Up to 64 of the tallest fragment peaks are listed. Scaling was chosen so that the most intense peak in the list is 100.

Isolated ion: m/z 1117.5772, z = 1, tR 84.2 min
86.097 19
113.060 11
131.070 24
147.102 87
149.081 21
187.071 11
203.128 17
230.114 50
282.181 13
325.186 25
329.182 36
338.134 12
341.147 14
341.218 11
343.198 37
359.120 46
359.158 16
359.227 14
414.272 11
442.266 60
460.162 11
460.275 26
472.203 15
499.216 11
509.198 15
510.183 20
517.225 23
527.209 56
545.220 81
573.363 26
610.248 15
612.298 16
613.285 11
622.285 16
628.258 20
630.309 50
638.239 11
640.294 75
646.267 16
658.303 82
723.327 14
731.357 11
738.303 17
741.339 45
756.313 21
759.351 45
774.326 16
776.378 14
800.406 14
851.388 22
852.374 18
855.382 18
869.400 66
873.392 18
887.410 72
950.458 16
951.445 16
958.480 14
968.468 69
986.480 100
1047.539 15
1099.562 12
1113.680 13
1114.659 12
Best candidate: GEGDSVITQVL
Estimated probability: 0.99
Other possibilities: n/a
Modifications: none | Chemical formula: C47H80N12O19 | Error: +3.3 ppm | Intensity explained: 65% | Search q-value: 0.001 | Taxon: Homo sapiens | Order taken from the database: G1-E2, G3-D4, S5-V6
Ions assigned: 359.227 y3 | 460.275 y4 | 573.363 y5 | 187.071 b2 | 359.120 b4 | 545.220 b6 | 658.303 b7 | 759.351 b8 | 887.410 b9 | 986.480 b10 | 341.218 y3-H2O | 442.266 y4-H2O | 527.209 b6-H2O | 640.294 b7-H2O | 741.339 b8-H2O | 869.400 b9-H2O | 968.468 b10-H2O | 517.225 a6 | 630.309 a7 | 731.357 a8 | 958.480 a10 | 1099.562 precursor-H2O | 230.114 int(TQ) | 325.186 int(ITQ-H2O) | 329.182 int(TQV) | 343.198 int(ITQ) | 359.158 int(GDSV) | 86.097 imm(L/I)

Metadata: Derived from Homo sapiens. Recorded for this sample: strain: HMy2.C1R transfected with HLA-B*40:02; material: B lymphoblastoid cells; extract: HLA class I-bound peptides (W6/32 immunoaffinity, acid elution). Data were acquired on peptides that had not been treated with a protease. Spectra were recorded on Q Exactive using HCD fragmentation.